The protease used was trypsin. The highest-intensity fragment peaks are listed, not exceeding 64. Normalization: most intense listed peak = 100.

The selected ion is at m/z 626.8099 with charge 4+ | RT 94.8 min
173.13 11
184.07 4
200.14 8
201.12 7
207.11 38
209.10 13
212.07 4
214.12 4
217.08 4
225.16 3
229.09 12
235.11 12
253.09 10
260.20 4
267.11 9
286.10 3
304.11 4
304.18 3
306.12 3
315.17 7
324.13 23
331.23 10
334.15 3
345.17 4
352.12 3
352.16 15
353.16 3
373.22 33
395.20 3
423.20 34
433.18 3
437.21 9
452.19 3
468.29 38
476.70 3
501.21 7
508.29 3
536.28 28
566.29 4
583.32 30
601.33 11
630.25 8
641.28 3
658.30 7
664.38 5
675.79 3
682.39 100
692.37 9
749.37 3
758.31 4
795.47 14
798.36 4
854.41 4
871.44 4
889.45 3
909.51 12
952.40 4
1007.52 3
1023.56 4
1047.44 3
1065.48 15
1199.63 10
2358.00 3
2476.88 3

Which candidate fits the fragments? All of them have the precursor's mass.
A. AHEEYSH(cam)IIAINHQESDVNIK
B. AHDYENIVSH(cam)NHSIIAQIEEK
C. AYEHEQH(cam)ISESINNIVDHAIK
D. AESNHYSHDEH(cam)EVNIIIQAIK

C: AYEHEQH(cam)ISESINNIVDHAIK. How many b and y ions does each candidate match? 4 for A, 2 for B, 17 for C and 2 for D.

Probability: 90%
Peak assignments: y6+ at 682.39; a2+ at 207.11; y4+ at 468.29; internal VDHA at 423.20; y5+ at 583.32; internal DHA at 324.13; b8+ at 1065.48; internal VDH at 352.16; y7+ at 795.47; internal HA at 209.10; b2+ at 235.11; y8+ at 909.51; internal NN at 229.09; internal IS-CO at 173.13; internal DH at 253.09; y3+ at 331.23; internal DHAI at 437.21; internal EH at 267.11; b5+ at 630.25; internal SIN at 315.17; internal IS at 201.12; b4+ at 501.21; y6-H2O+ at 664.38; b6+ at 758.31; y9+ at 1023.56; y2+ at 260.20; y5-NH3+ at 566.29; b7+ at 952.40; internal SES at 304.11; b13++ at 798.36; internal SE at 217.08; internal H(cam)IS at 395.20; internal EQH(cam) at 452.19; internal SES-H2O at 286.10; b7++ at 476.70; b11-H2O++ at 675.79; b10++ at 641.28